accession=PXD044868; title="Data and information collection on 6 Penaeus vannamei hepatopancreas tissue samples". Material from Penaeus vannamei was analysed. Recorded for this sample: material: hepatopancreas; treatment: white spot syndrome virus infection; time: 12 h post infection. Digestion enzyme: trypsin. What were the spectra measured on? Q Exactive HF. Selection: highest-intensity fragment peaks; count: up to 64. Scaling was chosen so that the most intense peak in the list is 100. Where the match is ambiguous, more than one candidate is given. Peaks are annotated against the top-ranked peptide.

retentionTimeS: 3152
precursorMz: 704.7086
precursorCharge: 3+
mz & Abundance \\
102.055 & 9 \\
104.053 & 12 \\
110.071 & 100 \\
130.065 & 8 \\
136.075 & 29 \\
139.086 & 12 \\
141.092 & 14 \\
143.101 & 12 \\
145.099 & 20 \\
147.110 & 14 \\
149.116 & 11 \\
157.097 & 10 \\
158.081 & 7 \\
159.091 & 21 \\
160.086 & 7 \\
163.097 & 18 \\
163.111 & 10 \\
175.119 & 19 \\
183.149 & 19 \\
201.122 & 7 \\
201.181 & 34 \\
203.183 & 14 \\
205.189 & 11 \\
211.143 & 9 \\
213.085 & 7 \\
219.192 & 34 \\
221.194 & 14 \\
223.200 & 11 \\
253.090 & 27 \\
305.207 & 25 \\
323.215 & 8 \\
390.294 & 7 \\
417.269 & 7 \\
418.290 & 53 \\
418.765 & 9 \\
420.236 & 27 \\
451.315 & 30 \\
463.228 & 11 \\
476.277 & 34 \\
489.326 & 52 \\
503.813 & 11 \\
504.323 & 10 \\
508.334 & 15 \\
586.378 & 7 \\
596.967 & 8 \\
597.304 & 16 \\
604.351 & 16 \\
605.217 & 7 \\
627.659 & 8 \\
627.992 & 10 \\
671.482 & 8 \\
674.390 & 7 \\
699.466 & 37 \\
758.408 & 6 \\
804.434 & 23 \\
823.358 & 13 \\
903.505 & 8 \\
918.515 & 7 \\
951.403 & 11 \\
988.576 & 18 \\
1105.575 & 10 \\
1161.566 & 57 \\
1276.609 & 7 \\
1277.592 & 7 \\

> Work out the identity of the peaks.
102.055: imm(E), 110.071: imm(H), 159.091: imm(W), 305.207: cleaved tag, 390.294: a1, 418.290: b1, 418.765: b5^2, 463.228: internal PLHD, 476.277: b6^2, 489.326: b2, 586.378: b3, 699.466: b4, 823.358: y6, 1161.566: y9, 1276.609: y10

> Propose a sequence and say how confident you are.
[iTRAQ8plex]-LAPLHDPLQGFREEW, very high

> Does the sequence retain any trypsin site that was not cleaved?
It contains 1, located after R12.